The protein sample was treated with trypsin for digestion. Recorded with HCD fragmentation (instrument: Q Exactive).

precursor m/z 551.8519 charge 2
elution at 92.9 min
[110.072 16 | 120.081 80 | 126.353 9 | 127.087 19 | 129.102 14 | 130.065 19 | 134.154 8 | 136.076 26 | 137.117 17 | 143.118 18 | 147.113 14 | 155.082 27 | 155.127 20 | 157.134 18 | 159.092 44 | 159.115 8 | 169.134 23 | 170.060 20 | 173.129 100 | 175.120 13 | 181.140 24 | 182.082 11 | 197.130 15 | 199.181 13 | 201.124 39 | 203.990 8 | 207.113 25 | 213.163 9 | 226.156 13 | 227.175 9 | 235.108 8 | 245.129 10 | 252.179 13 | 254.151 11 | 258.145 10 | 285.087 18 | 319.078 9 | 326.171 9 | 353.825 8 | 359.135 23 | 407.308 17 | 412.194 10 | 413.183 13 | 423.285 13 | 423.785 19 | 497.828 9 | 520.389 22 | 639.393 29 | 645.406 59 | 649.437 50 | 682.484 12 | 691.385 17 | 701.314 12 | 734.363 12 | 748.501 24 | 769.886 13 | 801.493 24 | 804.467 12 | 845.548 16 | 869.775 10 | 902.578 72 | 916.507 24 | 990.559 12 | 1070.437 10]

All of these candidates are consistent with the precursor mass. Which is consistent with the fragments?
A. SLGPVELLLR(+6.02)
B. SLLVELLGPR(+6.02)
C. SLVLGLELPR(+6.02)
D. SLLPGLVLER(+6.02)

Select A (SLGPVELLLR(+6.02)).

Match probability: 99%
Ions assigned: 181.140 -> y1 | 407.308 -> y3 | 520.389 -> y4 | 649.437 -> y5 | 748.501 -> y6 | 845.548 -> y7 | 423.285 -> y7^2 | 902.578 -> y8 | 201.124 -> b2 | 258.145 -> b3 | 173.129 -> a2 | 254.151 -> int. GPV | 326.171 -> int. PVE